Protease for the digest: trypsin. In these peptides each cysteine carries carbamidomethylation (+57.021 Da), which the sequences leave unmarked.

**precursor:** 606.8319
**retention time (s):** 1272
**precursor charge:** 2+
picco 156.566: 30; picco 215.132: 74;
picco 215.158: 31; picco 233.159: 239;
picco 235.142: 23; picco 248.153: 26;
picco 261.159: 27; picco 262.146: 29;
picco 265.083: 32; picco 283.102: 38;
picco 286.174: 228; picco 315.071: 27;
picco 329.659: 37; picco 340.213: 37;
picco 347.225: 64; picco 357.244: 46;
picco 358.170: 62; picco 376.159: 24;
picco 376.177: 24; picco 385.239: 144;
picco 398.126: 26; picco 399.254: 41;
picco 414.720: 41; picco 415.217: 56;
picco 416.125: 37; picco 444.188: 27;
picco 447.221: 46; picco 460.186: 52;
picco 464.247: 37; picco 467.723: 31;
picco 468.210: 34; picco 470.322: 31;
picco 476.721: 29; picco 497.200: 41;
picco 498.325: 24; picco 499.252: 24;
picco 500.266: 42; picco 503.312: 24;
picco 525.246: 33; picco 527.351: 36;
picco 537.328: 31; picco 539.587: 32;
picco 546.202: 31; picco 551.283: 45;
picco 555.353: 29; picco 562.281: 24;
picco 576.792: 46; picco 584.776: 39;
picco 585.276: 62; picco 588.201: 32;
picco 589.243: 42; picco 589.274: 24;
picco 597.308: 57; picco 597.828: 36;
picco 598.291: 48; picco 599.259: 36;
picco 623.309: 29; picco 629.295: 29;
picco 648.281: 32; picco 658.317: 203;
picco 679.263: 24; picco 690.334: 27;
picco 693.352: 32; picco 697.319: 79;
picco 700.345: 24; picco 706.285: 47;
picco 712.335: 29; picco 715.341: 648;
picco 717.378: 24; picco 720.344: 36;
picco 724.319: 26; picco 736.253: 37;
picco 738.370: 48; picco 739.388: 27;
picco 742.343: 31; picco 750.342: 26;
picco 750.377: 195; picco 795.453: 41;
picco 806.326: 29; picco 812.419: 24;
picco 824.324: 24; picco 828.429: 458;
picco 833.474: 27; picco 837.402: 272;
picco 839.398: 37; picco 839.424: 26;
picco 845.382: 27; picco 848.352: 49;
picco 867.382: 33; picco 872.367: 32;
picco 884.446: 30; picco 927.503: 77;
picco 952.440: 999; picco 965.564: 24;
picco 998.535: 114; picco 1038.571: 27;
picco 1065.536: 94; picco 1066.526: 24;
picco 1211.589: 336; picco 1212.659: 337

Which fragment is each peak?
- y2 +SR, 262.146
- y4 +AN, 447.221
- y6 +PN, 658.317
- y6(2+), 329.659
- y7 +G, 715.341
- y7(2+), 358.170
- y8 +I, 828.429
- y8(2+), 414.720
- y9 +V, 927.503
- y9(2+), 464.247
- y10 +A, 998.535
- b3 +TIA, 286.174
- b4 +V, 385.239
- b5 +I, 498.325
- b6 +G, 555.353
- b11, 1038.571
- b6-H2O, 537.328
- a6, 527.351
- precursor-H2O(2+), 597.828
- precursor, 1212.659

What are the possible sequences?
TIAVIGPNANSR - firm

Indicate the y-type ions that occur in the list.
y2, y4, y6, y7, y8, y9 and y10.

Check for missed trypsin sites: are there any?
Count: 0.

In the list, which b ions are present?
b3, b4, b5, b6 and b11.

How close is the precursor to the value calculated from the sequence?
The theoretical m/z is 606.8384, which gives an error of -10.7 ppm.